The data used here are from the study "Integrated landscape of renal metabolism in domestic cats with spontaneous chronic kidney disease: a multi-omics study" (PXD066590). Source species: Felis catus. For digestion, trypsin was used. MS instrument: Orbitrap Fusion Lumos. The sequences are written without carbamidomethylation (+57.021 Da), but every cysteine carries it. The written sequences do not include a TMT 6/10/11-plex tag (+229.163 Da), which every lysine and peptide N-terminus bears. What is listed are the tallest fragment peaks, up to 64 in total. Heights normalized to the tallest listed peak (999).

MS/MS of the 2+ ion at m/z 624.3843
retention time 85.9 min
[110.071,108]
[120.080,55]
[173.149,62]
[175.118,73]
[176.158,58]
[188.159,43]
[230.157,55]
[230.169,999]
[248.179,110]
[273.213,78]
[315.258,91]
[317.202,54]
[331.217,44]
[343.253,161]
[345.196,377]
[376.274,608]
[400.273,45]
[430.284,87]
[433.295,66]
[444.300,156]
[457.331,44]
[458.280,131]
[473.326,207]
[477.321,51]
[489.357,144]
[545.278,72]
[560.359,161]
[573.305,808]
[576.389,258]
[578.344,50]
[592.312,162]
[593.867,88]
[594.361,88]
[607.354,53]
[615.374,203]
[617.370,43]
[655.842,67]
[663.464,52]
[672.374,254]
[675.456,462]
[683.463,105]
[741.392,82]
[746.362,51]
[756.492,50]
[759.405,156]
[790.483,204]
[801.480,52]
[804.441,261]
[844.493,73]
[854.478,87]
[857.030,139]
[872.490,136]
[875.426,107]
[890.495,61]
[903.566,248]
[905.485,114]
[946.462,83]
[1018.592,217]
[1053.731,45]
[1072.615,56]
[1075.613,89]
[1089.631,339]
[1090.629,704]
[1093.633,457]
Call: DLDVSIK
Assignment confidence: 0.99
Competing matches: none
PTMs: only the fixed ones
Calculated monoisotopic mass: 1246.7538 Da
Precursor error: +0.2 ppm
Intensity explained: 50%
Bond coverage: 6 of 6
Protein match: AP-1 complex subunit gamma (AP1G1, A0ABI7WC05)
Location: 359-365
Protein's organism: Felis catus
Annotation: [(376.274, "y1"), (489.357, "y2"), (576.389, "y3"), (675.456, "y4"), (790.483, "y5"), (903.566, "y6"), (345.196, "b1"), (458.280, "b2"), (573.305, "b3"), (672.374, "b4"), (759.405, "b5"), (872.490, "b6"), (741.392, "b5-H2O"), (854.478, "b6-H2O"), (317.202, "a1"), (430.284, "a2"), (844.493, "a6"), (615.374, "p-H2O²⁺"), (230.169, "tag ion")]